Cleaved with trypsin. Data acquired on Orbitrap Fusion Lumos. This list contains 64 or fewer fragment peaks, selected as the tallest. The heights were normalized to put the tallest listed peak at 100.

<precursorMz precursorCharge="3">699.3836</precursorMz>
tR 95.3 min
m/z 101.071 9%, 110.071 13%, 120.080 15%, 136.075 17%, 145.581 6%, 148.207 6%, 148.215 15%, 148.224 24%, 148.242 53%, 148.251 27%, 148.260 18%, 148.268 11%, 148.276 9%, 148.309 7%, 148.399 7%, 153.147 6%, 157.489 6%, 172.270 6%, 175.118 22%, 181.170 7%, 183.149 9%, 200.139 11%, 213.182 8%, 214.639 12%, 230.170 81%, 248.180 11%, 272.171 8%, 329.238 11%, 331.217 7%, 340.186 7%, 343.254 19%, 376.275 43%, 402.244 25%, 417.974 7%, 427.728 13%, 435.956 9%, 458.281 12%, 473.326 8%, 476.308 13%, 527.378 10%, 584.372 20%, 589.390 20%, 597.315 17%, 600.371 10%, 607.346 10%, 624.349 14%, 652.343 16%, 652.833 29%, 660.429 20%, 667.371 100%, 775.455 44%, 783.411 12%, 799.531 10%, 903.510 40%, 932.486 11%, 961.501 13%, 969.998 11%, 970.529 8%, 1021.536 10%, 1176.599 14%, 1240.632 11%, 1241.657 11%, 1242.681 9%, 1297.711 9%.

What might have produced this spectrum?
[+229.1629]-VFLADQPIEAPEEPRR (0.99)

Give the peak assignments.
{"imm(Q)": 101.071, "imm(F)": 120.080, "y1": 175.118, "y3(2+)": 214.639, "cleaved tag": 230.170, "b1": 329.238, "y2": 331.217, "int. PIE": 340.186, "y7(2+)": 427.728, "b2": 476.308, "b3": 589.390, "y10(2+)": 597.315, "y11-18(2+)": 652.343, "y11-17(2+)": 652.833, "b4": 660.429, "b5": 775.455, "y6": 783.411, "b6": 903.510, "b15(2+)": 961.501, "y10-17": 1176.599, "b9": 1242.681}

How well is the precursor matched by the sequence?
m/z (calc) = 699.3828; error = +1.2 ppm.